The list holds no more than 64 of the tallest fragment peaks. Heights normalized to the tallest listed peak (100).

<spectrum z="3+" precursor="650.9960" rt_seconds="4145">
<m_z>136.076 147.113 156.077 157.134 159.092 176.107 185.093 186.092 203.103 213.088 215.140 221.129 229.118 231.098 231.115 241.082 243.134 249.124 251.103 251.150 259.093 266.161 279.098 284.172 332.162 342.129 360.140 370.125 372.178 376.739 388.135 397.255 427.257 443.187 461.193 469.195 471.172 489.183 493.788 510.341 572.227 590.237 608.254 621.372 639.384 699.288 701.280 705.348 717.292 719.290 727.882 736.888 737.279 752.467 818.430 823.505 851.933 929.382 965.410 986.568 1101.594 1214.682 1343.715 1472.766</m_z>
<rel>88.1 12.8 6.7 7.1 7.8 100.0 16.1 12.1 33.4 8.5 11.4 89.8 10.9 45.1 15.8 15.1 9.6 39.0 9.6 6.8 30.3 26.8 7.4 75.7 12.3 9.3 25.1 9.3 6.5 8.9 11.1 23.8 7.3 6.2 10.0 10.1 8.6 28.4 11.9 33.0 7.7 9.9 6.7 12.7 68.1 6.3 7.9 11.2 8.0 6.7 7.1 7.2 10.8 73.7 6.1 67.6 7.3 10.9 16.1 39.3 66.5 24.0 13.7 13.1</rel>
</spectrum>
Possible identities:
* FTTEEEIDYAIELIHK (confidence 0.99)
PTMs: none
Formula: C89H135N19O30
Theoretical neutral mass: 1949.9622 Da
Mass error: +2.0 ppm
Share of listed intensity explained: 83%
Backbone bonds with an ion: 13 of 15
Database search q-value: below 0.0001
From protein: Cysteine desulfurase IscS (iscS, Q7N224)
Protein's organism: Photorhabdus laumondii
Peak labels:
147.113,y(1)
284.172,y(2)
397.255,y(3)
510.341,y(4)
639.384,y(5)
752.467,y(6)
376.739,y(6)(2+)
823.505,y(7)
986.568,y(8)
493.788,y(8)(2+)
1101.594,y(9)
1214.682,y(10)
1343.715,y(11)
1472.766,y(12)
736.888,y(12)(2+)
851.933,y(14)(2+)
249.124,b(2)
608.254,b(5)
965.410,b(8)
266.161,y(2)-H2O
621.372,y(5)-H2O
727.882,y(12)-H2O(2+)
231.115,b(2)-H2O
332.162,b(3)-H2O
719.290,b(6)-H2O
221.129,a(2)
185.093,int. TT-H2O
203.103,int. TT
213.088,int. TE-H2O
215.140,int. EI-CO
229.118,int. ID
231.098,int. TE
241.082,int. EE-H2O
243.134,int. EI
251.103,int. DY-CO
251.150,int. IH
259.093,int. EE
279.098,int. DY
342.129,int. TEE-H2O
360.140,int. TEE
370.125,int. EEE-H2O
372.178,int. EEI
388.135,int. EEE
427.257,int. AIEL
461.193,int. TTEE
489.183,int. TEEE
136.076,imm(Y)

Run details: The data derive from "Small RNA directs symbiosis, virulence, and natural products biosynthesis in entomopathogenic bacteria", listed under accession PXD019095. The biological material was derived from Photorhabdus laumondii. The proteins were cleaved with trypsin. Tandem mass spectra were obtained on Q Exactive.